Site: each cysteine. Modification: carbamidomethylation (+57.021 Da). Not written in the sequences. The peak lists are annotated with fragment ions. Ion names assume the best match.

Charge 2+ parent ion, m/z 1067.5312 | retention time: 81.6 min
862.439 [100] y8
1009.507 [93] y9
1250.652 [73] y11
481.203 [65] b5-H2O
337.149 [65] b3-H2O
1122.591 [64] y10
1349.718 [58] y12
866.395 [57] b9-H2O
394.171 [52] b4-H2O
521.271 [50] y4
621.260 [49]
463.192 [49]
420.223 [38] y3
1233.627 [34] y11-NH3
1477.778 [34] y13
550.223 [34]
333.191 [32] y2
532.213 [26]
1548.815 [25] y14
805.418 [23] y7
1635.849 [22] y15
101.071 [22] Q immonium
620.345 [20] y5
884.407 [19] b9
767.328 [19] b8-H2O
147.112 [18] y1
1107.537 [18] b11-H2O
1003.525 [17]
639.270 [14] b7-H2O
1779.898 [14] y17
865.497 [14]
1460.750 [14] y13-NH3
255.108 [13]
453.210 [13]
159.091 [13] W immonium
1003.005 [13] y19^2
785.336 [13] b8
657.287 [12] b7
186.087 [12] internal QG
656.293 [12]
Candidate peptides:
- EPQGSSAQVQLFGGQVTSWK, probability 0.99
Modifications: none | Elemental formula: C94H144N26O31 | Calculated monoisotopic mass: 2133.0491 Da | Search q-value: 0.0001 | Order taken from the database: P2-Q3, G4-S5, G14-Q15

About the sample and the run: Sample source (organism): Marchantia polymorpha. The sample: run type: fraction series; material: thallus with rhizoids; pooled conditions: Tak-1, Tak-2, Mpfer-1, Mpmri-1; extract: strong cation exchange fractionation; fraction: SCX fraction 7. Digestion was done with trypsin. Which instrument and fragmentation? Q Exactive Plus and HCD.